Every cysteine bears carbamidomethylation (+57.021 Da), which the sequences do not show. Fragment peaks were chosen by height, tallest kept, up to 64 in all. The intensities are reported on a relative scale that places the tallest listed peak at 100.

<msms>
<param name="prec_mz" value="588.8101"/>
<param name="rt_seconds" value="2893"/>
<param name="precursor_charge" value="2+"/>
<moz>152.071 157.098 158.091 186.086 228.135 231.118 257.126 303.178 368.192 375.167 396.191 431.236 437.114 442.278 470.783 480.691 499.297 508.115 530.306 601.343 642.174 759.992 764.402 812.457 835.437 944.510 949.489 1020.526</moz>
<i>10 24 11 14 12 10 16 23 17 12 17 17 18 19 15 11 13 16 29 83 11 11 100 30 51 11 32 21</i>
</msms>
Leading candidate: GVANAYAVQAGR
Probability: 99%
Modified residues: none
Elemental formula: C50H81N17O16
Backbone bonds with an ion: 8 of 11
Taxon: Aquifex aeolicus
Measured neutral mass: 1175.606 Da
Order not shown by the fragments: G1-V2, A10-R12
Peak annotations: y3 (303.178) | y4 (431.236) | y5 (530.306) | y6 (601.343) | y7 (764.402) | y8 (835.437) | y9 (949.489) | y10 (1020.526) | b2 (157.098) | b3 (228.135) | y1-NH3 (158.091) | b5-NH3 (396.191) | internal AN (186.086) | internal ANA (257.126)

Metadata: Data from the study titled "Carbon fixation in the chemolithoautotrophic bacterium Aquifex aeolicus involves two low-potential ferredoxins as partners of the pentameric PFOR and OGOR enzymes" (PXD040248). The sample under study is from Aquifex aeolicus. The enzyme used for digestion was trypsin. The instrument in this experiment was Q Exactive; ions were fragmented by HCD.